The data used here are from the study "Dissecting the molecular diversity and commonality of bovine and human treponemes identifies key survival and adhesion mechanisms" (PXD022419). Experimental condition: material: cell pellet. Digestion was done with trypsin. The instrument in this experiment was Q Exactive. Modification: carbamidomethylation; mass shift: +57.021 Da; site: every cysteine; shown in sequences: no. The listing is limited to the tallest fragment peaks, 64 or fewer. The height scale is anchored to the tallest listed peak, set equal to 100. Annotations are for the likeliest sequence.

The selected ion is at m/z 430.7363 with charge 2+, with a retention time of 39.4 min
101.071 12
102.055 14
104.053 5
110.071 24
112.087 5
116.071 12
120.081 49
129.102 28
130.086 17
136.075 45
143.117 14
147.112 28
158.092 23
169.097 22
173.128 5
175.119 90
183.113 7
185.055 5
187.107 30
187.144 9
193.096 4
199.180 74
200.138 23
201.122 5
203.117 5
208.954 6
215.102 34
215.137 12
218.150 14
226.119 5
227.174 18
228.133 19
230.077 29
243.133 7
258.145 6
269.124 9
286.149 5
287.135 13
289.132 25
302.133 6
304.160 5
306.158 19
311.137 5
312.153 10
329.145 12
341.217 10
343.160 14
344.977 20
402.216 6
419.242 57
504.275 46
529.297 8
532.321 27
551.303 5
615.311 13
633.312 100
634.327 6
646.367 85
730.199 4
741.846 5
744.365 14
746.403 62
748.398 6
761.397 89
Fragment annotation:
- y1, 175.119
- y2, 306.158
- y3, 419.242
- y4, 532.321
- y5, 646.367
- y6, 761.397
- b2, 215.102
- b3, 329.145
- y1-NH3, 158.092
- y2-NH3, 289.132
- y3-NH3, 402.216
- y6-NH3, 744.365
- b3-H2O, 311.137
- a2, 187.107
- int(NII), 341.217
- int(DNI), 343.160
- Imm-M, 104.053
- Imm-R-NH3, 112.087
Possible identities:
1) VDNIIMR 99%
PTMs: none; Formula: C36H65N11O11S; Calculated monoisotopic mass: 859.4586 Da; Explained intensity: 40%; Cleavages seen: 6 of 6; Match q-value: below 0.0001; Order taken from the database: none